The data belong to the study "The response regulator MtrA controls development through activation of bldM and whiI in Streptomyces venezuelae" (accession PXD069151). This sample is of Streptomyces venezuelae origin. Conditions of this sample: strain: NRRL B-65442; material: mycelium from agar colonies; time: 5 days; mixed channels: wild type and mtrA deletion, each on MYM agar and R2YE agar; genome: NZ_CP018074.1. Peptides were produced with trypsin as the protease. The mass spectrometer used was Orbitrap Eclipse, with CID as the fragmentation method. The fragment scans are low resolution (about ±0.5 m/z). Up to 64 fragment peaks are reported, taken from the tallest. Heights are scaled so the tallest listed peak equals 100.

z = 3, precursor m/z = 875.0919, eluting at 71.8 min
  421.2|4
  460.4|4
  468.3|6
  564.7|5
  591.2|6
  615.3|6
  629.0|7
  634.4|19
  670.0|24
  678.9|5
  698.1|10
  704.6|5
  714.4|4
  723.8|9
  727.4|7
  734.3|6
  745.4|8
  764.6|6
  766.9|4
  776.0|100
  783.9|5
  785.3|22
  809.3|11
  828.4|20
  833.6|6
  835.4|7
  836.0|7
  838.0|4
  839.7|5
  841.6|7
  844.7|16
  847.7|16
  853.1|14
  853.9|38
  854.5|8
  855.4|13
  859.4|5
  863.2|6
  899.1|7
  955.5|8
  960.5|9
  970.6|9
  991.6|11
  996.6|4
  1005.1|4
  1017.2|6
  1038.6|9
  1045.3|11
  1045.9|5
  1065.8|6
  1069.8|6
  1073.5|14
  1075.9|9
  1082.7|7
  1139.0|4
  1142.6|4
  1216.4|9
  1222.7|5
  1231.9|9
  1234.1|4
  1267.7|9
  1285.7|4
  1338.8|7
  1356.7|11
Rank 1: (+304.21)-YM(+15.99)VAC(+47.98)HPDAPSIEHLMLATR
How sure: good
Molecular formula: C106[13C]7H180N28[15N]2O35S3
Calculated mass: 2622.2565 Da
Precursor error: -1.0 ppm
Matched intensity: 50%
Backbone bonds with an ion: 14 of 19
Measured neutral mass: 2622.254 Da
Order taken from the database: P7-D8, P10-I12, A18-R20
Labelled peaks: 460.4 y4, 591.2 y5, 704.6 y6, 841.6 y7, 970.6 y8, 1267.7 y11, 634.4 y11(2+), 1338.8 y12, 670.0 y12(2+), 776.0 y14(2+), 844.7 y15(2+), 955.5 y17(2+), 1005.1 y18(2+), 468.3 b1, 615.3 b2, 714.4 b3, 785.3 b4, 1073.5 b6, 1285.7 b8, 1356.7 b9, 960.5 b14(2+), 1017.2 b15(2+), 1082.7 b16(2+), 1139.0 b17(2+), 1216.4 b19-H2O(2+)